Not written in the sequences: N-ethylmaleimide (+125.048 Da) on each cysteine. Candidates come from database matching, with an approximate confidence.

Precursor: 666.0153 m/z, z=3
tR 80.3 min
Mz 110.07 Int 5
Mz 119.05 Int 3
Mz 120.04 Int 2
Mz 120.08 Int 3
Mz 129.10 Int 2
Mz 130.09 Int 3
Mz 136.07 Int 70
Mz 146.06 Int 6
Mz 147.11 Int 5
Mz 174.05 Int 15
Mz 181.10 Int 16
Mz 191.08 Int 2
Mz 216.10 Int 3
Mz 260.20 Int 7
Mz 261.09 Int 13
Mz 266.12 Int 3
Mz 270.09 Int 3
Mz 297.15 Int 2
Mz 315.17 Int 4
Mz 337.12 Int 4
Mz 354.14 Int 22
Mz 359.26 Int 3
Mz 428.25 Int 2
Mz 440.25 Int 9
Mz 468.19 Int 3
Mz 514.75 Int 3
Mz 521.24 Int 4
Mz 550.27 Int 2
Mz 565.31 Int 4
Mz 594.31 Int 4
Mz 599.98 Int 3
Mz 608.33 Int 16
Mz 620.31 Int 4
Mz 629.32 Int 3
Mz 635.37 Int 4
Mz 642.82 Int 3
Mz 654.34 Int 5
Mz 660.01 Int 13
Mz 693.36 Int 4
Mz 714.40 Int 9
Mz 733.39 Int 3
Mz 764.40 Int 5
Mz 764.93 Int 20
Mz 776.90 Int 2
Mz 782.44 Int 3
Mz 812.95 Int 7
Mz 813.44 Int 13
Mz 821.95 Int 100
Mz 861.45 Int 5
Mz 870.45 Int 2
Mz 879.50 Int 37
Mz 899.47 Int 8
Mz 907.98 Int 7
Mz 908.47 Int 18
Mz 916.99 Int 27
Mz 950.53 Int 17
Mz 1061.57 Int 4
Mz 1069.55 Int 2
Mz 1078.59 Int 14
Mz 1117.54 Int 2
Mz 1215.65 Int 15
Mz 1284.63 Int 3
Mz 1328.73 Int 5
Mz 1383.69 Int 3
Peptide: YW[+3.9949]NTVIHQAPFFEVIK - good, 90%
PTMs: oxidation to kynurenine on W2
Formula: C97H138N22O24
Monoisotopic mass: 1995.0254 Da
Intensity explained: 80%
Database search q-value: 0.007
Measured neutral mass: 1995.024 Da
Order taken from the database: F12-E13
What each peak is:
110.07,imm. H
120.08,imm. F
129.10,y1-H2O
130.09,y1-NH3
136.07,imm. Y
147.11,y1
216.10,int(NT)
260.20,y2
266.12,int(HQ)
297.15,int(QAP)
315.17,int(NTV)
354.14,b2
359.26,y3
428.25,int(NTVI)
440.25,y7++
468.19,b3
514.75,b8-H2O++
521.24,int(PFFE)
550.27,b9-H2O++
608.33,y10++
620.31,int(PFFEV)
635.37,y5
660.01,precursor-H2O+++
714.40,y12++
733.39,int(PFFEVI)
764.93,y13++
782.44,y6
812.95,y14-H2O++
813.44,y14-NH3++
821.95,y14++
879.50,y7
907.98,y15-H2O++
908.47,y15-NH3++
916.99,y15++
950.53,y8
1061.57,y9-NH3
1078.59,y9
1117.54,b9
1215.65,y10
1328.73,y11

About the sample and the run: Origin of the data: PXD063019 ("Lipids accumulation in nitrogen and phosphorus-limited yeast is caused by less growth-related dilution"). Organisms in this study: Yarrowia lipolytica and Rhodotorula toruloides. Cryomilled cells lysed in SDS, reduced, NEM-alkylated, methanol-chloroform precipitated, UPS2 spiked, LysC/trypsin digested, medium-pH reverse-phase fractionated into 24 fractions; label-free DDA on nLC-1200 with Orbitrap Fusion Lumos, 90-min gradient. The sample: strain: IFO0880; material: cells; method: label-free data-dependent acquisition, Orbitrap Fusion Lumos. Digested with trypsin. The peptide ions were fragmented by HCD.